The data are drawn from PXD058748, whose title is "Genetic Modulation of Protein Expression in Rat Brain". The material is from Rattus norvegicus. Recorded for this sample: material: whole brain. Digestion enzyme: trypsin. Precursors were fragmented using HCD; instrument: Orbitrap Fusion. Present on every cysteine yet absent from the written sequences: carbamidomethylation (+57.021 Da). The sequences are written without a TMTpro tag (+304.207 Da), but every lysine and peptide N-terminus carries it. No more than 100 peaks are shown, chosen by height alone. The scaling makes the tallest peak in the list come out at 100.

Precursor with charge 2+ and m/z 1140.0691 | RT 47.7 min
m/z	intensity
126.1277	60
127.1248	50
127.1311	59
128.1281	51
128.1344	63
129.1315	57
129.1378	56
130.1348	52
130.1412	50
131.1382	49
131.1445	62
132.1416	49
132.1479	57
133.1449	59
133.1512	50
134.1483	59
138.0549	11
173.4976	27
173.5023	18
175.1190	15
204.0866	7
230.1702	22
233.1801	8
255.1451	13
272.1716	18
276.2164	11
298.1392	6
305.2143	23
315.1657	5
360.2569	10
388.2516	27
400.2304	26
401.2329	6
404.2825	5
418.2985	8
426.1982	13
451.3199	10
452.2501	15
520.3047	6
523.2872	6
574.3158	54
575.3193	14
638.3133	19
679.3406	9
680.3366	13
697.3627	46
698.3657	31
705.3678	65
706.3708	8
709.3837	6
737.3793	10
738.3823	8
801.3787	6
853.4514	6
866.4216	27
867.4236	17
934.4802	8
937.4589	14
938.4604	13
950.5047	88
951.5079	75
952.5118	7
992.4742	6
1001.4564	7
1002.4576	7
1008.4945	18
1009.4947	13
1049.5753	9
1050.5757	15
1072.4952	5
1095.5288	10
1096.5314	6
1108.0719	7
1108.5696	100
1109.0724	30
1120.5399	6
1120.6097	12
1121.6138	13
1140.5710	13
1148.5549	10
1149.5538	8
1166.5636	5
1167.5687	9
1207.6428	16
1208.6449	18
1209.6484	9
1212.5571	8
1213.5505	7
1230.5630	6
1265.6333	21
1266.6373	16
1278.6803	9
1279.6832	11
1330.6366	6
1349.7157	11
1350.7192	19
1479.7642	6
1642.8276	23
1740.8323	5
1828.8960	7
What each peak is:
m/z 175.1190: y1 +R
m/z 272.1716: y2 +P
m/z 400.2304: y3 +Q
m/z 697.3627: y6 +PAE
m/z 853.4514: y8 +GV
m/z 950.5047: y9 +P
m/z 1049.5753: y10 +V
m/z 1120.6097: y11 +A
m/z 1207.6428: y12 +S
m/z 1278.6803: y13 +A
m/z 1349.7157: y14 +A
m/z 452.2501: b1 +M[Oxidation]
m/z 523.2872: b2 +A
m/z 638.3133: b3 +D
m/z 801.3787: b4 +Y
m/z 1001.4564: b6 +EA
m/z 1072.4952: b7 +A
m/z 1230.5630: b9 +SA
m/z 255.1451: y2-NH3
m/z 680.3366: y6-NH3
m/z 574.3158: b3-CH4SO
m/z 737.3793: b4-CH4SO
m/z 866.4216: b5-CH4SO
m/z 937.4589: b6-CH4SO
m/z 1008.4945: b7-CH4SO
m/z 1095.5288: b8-CH4SO
m/z 1166.5636: b9-CH4SO
m/z 1212.5571: b9-H2O
m/z 1265.6333: b10-CH4SO
m/z 1108.0719: p-CH4SO++
m/z 298.1392: internal-PAE
m/z 426.1982: internal-PAEQ
m/z 305.2143: cleaved tag
m/z 126.1277: reporter ion
m/z 127.1248: reporter ion
m/z 127.1311: reporter ion
m/z 128.1281: reporter ion
m/z 128.1344: reporter ion
m/z 129.1315: reporter ion
m/z 129.1378: reporter ion
m/z 130.1348: reporter ion
m/z 130.1412: reporter ion
m/z 131.1382: reporter ion
m/z 131.1445: reporter ion
m/z 132.1416: reporter ion
m/z 132.1479: reporter ion
m/z 133.1449: reporter ion
m/z 133.1512: reporter ion
m/z 134.1483: reporter ion
m/z 401.2329: y3 13C
m/z 575.3193: b3-CH4SO 13C
m/z 698.3657: y6 13C
m/z 738.3823: b4-CH4SO 13C
m/z 867.4236: b5-CH4SO 13C
m/z 938.4604: b6-CH4SO 13C
m/z 951.5079: y9 13C
m/z 952.5118: y9 13C2
m/z 1002.4576: b6 13C
m/z 1009.4947: b7-CH4SO 13C
m/z 1096.5314: b8-CH4SO 13C
m/z 1121.6138: y11 13C
m/z 1208.6449: y12 13C
m/z 1209.6484: y12 13C2
m/z 1213.5505: b9-H2O 13C
m/z 1266.6373: b10-CH4SO 13C
m/z 1279.6832: y13 13C
Putative IDs:
1) M[Oxidation]ADYEAASAVPGVPAEQPR (0.99)
PTMs: oxidation on M1
Mass error: +0.5 ppm
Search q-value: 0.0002
Source protein: Mitochondrial import inner membrane translocase subunit Tim10 B (Timm10b, Q9R1B1)
Location: 76-94
Observed mass: 2278.124 Da
Residues the ladder does not order: G12-V13, P14-E16